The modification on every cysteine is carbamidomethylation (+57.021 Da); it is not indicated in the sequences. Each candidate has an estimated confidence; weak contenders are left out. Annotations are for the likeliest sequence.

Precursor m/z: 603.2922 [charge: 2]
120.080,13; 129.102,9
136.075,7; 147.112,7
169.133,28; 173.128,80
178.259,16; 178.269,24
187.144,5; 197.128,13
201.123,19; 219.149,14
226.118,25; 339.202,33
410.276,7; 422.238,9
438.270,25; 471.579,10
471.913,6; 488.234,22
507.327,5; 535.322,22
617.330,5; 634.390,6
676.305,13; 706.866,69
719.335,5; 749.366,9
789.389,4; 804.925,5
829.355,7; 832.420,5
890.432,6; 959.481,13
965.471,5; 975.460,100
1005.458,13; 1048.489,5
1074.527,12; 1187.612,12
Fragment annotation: 676.31 = y5, 789.39 = y6 +L, 890.43 = y7 +T, 1005.46 = y8 +D, 201.12 = b2 +SL, 173.13 = a2
Candidate: SLDTLGWEER, 0.90
Modifications: none | Precursor mass error: -2.1 ppm | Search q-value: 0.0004 | Source protein: 4'-phosphopantetheine phosphatase (PANK4, A0A096MQI8)
Probably mixed in: SLPVPQLVPETEDEKK, 3+, precursor 603.66. Ions: 147.11 = y1, 749.37 = y6, 975.46 = y8, 1074.53 = y9, 1187.61 = y10

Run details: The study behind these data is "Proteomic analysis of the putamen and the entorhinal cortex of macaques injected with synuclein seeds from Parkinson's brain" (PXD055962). Protease: trypsin. Spectra were acquired by HCD fragmentation; the instrument was Orbitrap Fusion Lumos.